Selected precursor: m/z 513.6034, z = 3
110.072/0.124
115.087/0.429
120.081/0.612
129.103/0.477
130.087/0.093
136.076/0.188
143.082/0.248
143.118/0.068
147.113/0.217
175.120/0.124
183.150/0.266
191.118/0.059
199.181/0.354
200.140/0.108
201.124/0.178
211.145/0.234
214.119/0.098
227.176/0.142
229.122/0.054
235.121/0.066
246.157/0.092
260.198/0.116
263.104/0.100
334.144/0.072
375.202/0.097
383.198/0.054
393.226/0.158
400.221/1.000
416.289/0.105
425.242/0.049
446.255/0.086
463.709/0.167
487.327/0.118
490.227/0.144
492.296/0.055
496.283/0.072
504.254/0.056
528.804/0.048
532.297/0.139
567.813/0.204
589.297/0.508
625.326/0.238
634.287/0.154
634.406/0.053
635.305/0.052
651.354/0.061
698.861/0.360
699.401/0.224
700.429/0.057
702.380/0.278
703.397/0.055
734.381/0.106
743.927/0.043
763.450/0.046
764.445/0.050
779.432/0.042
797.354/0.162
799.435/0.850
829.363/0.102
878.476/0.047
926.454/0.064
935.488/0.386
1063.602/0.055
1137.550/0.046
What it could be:
#1 AAFDAKGDEFAGVIK: 99%
Cleavages seen: 10 of 14 | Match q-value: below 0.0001 | Source protein: Aspartate ammonia-lyase (aspA, Q72AW9) | Protein positions: 169-183 | Taxon: Nitratidesulfovibrio vulgaris | Order not fixed by the main ion series: G7-F10, G12-V13
Annotation: 115.087 a2+, 120.081 Imm-F, 129.103 y1-H2O+, 130.087 y1-NH3+, 143.082 b2+, 147.113 y1+, 260.198 y2+, 334.144 int AFD, 375.202 int FAGV, 416.289 y4+, 487.327 y5+, 532.297 y10++, 567.813 y11++, 625.326 y12++, 698.861 y13++, 734.381 y14++, 935.488 y9+

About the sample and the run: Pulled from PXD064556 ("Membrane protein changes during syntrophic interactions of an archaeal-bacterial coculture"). Organisms in this study: Nitratidesulfovibrio vulgaris str. Hildenborough and Methanococcus maripaludis S2. Experimental condition: material: whole cells; medium: CCMA medium, anaerobic, 37 °C; time: stationary phase. Enzyme used for proteolysis: trypsin. Instrument: Orbitrap Exploris 480, HCD.